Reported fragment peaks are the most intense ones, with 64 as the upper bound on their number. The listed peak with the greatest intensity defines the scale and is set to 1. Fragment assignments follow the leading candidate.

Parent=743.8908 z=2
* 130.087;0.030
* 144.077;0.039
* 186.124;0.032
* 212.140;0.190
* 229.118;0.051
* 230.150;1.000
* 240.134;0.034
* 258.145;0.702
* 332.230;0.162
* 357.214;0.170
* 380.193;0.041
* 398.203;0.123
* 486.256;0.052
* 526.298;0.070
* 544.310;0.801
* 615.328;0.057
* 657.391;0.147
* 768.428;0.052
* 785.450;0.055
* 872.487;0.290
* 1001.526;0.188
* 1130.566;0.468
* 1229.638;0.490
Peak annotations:
130.09	y1-NH3
186.12	internal GK
229.12	internal VE
230.15	a2
240.13	b2-H2O
258.15	b2
332.23	y3
357.21	b3
398.20	internal PDGK
486.26	b4
526.30	y5-H2O
544.31	y5
615.33	y11++
657.39	y6
768.43	y7-NH3
785.45	y7
872.49	y8
1001.53	y9
1130.57	y10
1229.64	y11
Proposed peptide: [Carbamidomethyl]-SLVEESQLPDGKK
Probability: 70%

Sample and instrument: Sample source (organism): Mus musculus. Sample conditions: material: soleus muscle fiber sarcoplasm, laser-microdissected; extract: tryptic digest. Proteolysis: trypsin. The measurements were made on Q Exactive.